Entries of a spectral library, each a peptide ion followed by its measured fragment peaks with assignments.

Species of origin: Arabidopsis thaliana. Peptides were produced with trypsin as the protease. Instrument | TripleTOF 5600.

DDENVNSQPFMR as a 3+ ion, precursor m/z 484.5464
244.094 0.02 [int EN]; 245.107 0.04; 278.088 0.01; 289.129 0.02 [y(2)-NH3]; 297.155 0.02; 306.167 0.05
313.122 0.02; 330.692 0.02; 342.098 0.02 [b(3)-H2O]; 360.108 0.03 [b(3)]; 453.229 0.10 [y(3)]; 456.133 0.02 [b(4)-H2O]
457.118 0.02 [b(4)-NH3]; 474.151 0.11 [b(4)]; 527.214 0.02; 528.193 0.01; 529.218 0.01; 533.272 0.03
534.254 0.02; 544.231 0.02; 545.221 0.02 [a(5)]; 550.278 1.00 [y(4)]; 550.290 0.04; 573.222 0.13 [b(5)]
660.385 0.02; 661.313 0.07 [y(5)-NH3]; 661.352 0.01; 670.230 0.03 [b(6)-NH3]; 678.331 0.03 [y(5)]; 687.263 0.04 [b(6)]
739.244 0.02; 743.446 0.07; 756.278 0.02 [b(7)-H2O]; 757.273 0.02 [b(7)-NH3]; 765.375 0.08 [y(6)]; 774.286 0.02 [b(7)]
861.378 0.02; 870.537 0.04; 879.402 0.04 [y(7)]; 943.534 0.02
Est. probability: 99%